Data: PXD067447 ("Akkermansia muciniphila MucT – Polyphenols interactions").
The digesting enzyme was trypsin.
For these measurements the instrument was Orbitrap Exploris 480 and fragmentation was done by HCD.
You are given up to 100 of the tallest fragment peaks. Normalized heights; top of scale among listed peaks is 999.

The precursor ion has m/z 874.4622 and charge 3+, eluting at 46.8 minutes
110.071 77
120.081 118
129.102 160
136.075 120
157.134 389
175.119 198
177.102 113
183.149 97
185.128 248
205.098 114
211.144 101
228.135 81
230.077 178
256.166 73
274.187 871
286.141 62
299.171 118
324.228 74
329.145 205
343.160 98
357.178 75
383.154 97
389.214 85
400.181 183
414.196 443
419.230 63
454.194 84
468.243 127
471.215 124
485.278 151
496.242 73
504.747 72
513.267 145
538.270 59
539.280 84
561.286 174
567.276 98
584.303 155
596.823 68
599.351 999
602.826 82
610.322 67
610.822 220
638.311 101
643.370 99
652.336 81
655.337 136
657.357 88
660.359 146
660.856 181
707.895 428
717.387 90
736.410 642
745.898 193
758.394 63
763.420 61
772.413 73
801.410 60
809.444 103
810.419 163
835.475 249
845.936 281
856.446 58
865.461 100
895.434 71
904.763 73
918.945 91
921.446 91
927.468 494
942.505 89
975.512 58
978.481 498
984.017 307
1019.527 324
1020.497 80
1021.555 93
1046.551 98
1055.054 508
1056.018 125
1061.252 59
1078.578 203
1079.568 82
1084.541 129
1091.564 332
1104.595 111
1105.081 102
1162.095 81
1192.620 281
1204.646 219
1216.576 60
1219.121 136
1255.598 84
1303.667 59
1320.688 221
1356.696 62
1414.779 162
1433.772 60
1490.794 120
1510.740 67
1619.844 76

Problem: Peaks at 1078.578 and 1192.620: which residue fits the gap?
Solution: A residue mass of 114.043, that of asparagine (N), matches the observed gap of 114.042.

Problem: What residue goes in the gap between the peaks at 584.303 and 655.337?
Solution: Gap of 71.034 observed, consistent with residue mass 71.037 for alanine (A).

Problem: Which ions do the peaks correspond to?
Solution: H immonium = 110.071; Y immonium = 136.075; a2 = 157.134; y1 = 175.119; int(PL-CO) = 183.149; b2 = 185.128; int(PL) = 211.144; int(LN) = 228.135; int(ND) = 230.077; int(AAL) = 256.166; y2 = 274.187; int(DVA) = 286.141; b3 = 299.171; int(NDV) = 329.145; int(LND) = 343.160; int(DVAA) = 357.178; y3 = 389.214; int(NDVA) = 400.181; b4 = 414.196; int(AALY) = 419.230; y4-NH3 = 485.278; b5-NH3 = 496.242; b5 = 513.267; b6-NH3 = 567.276; b6 = 584.303; y10(2+) = 596.823; y5 = 599.351; b7-NH3 = 638.311; y11-NH3(2+) = 652.336; b7 = 655.337; y12(2+) = 717.387; y6 = 736.410; y13(2+) = 745.898; y14-H2O(2+) = 801.410; y14(2+) = 810.419; y7 = 835.475; y15(2+) = 845.936; y16-NH3(2+) = 918.945; y16(2+) = 927.468; y17(2+) = 984.017; y18(2+) = 1019.527; y8 = 1021.555; y19(2+) = 1055.054; y9 = 1078.578; y20(2+) = 1104.595; y21(2+) = 1162.095; y10 = 1192.620; y22(2+) = 1219.121; y11-NH3 = 1303.667; y11 = 1320.688; y12 = 1433.772; y13 = 1490.794; y14 = 1619.844

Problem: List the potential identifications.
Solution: ALNDVAALYAEGLQNGWVHPLDVR
Certainty: probable, 90%

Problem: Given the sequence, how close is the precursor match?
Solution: The theoretical value, m/z 874.4539, yields a relative error of +9.5 ppm.